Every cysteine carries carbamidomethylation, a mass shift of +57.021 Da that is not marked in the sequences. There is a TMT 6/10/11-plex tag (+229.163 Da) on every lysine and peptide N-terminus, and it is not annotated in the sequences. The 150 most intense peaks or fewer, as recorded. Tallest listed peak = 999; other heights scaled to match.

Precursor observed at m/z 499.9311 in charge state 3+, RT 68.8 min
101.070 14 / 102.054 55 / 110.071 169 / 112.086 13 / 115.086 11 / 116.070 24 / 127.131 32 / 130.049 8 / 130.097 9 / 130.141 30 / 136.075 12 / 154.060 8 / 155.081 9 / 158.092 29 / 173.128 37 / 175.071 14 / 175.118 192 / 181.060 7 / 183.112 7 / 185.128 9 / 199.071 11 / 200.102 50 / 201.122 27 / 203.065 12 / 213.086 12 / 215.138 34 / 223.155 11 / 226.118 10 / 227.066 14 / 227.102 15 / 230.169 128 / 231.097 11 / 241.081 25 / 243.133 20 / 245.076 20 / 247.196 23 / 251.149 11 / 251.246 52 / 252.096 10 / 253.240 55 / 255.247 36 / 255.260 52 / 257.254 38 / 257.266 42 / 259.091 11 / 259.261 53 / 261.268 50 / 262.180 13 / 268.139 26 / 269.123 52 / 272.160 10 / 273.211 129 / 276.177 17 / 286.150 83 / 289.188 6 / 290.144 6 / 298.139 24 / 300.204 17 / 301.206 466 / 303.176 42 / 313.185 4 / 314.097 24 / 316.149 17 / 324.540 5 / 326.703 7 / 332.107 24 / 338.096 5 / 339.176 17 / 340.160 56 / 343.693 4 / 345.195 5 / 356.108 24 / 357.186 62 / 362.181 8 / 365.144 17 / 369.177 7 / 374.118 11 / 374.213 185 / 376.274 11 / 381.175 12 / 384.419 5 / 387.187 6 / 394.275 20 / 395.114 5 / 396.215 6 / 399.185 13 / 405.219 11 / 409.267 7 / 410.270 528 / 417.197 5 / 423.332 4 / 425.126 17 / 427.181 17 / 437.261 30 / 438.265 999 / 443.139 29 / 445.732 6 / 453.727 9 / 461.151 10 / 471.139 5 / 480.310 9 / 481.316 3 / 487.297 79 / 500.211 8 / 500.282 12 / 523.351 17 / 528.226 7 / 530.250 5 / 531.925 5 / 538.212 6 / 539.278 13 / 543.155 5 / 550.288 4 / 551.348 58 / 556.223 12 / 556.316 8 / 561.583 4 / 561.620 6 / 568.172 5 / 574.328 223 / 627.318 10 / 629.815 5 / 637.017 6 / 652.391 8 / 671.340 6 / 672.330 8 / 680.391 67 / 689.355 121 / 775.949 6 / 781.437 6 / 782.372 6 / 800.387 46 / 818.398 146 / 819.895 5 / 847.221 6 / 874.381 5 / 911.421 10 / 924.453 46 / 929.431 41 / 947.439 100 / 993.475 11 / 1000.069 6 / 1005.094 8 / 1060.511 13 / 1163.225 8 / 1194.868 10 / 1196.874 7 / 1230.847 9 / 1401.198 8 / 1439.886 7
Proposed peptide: AHLEEDSIAQR
Est. probability: 99%
Modifications: only the fixed ones
Molecular formula: C60[13C]4H105N18[15N]O22
Calculated mass: 1496.7786 Da
Precursor error: -4.8 ppm
Bond coverage: 10 of 10
Precursor neutral mass: 1496.771 Da
Order not shown by the fragments: none
What each peak is: 101.070 Q immonium, 102.054 E immonium, 110.071 H immonium, 112.086 R-NH3 immonium, 127.131 reporter ion, 130.141 reporter ion, 158.092 y1-NH3, 173.128 internal-SI-CO, 175.071 internal-DS-CO, 175.118 y1, 183.112 internal-SI-H2O, 185.128 internal-IA, 200.102 internal-AQ, 201.122 internal-SI, 203.065 internal-DS, 215.138 internal-LE-CO, 223.155 internal-HL-CO, 227.066 internal-ED-H2O, 230.169 cleaved tag, 231.097 internal-EE-CO, 241.081 internal-EE-H2O, 243.133 internal-LE, 245.076 internal-ED, 251.149 internal-HL, 259.091 internal-EE, 272.160 internal-SIA, 273.211 a1, 276.177 b3²⁺, 286.150 y2-NH3, 298.139 internal-DSI-H2O, 301.206 b1, 303.176 y2, 313.185 internal-IAQ, 314.097 internal-EDS-H2O, 316.149 internal-DSI, 332.107 internal-EDS, 356.108 internal-EED-H2O, 357.186 y3-NH3, 374.118 internal-EED, 374.213 y3, 387.187 internal-DSIA, 396.215 b5-H2O²⁺, 405.219 b5²⁺, 410.270 a2, 438.265 b2, 453.727 b6-H2O²⁺, 461.151 internal-EEDS, 487.297 y4, 523.351 a3, 551.348 b3, 556.316 y5-H2O, 574.328 y5, 652.391 a4, 671.340 y6-H2O, 672.330 y6-NH3, 680.391 b4, 689.355 y6, 800.387 y7-H2O, 818.398 y7, 924.453 b6, 929.431 y8-H2O, 947.439 y8, 993.475 b7-H2O

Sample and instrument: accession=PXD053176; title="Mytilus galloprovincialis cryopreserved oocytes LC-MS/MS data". Sample species: Mytilus galloprovincialis. Conditions of this sample: material: oocytes; multiplexed conditions: seawater control, DMSO 1.5 M, ethylene glycol 1.5 M, each cryoprotectant with flash freezing or monitored slow freezing; fraction: 1. The peptides result from digestion with trypsin. Instrument = LTQ Orbitrap Elite.